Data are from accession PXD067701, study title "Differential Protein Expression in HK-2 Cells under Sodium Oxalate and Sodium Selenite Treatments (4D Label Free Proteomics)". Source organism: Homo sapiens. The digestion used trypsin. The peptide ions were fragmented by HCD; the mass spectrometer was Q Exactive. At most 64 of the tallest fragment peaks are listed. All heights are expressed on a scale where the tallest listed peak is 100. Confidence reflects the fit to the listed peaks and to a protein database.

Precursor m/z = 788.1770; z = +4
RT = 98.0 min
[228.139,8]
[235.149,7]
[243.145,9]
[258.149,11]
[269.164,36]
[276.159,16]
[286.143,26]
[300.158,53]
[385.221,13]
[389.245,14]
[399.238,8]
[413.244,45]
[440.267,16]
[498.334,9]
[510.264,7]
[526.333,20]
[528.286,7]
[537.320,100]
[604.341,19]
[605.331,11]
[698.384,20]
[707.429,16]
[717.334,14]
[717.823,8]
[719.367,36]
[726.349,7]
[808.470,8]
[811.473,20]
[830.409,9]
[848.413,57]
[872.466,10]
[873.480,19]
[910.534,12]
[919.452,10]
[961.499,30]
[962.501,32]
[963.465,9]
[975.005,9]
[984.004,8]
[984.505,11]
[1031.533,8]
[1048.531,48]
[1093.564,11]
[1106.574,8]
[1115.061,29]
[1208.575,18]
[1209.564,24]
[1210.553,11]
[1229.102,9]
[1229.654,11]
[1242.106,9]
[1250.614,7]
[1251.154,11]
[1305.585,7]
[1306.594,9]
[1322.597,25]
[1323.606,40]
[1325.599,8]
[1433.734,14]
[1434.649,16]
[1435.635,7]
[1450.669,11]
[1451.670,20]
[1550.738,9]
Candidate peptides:
1. VYEGERPLTK[+43.0058]DNHLLGTFDLTGIPPAPR | 0.15
2. [+43.0058]-VYEGERPLTKDNHLLGTFDLTGIPPAPR | 0.15
Observed mass: 3148.679 Da
Annotated peaks, taking the likeliest candidate:
440.267  y4
537.320  y5
269.164  y5²⁺
707.429  y7
808.470  y8
984.004  b17²⁺
1115.061  b19²⁺
717.334  b6-NH3
975.005  b17-H2O²⁺
1048.531  b18-H2O²⁺
1242.106  b22-NH3²⁺
235.149  a2
984.505  b17²⁺ isotope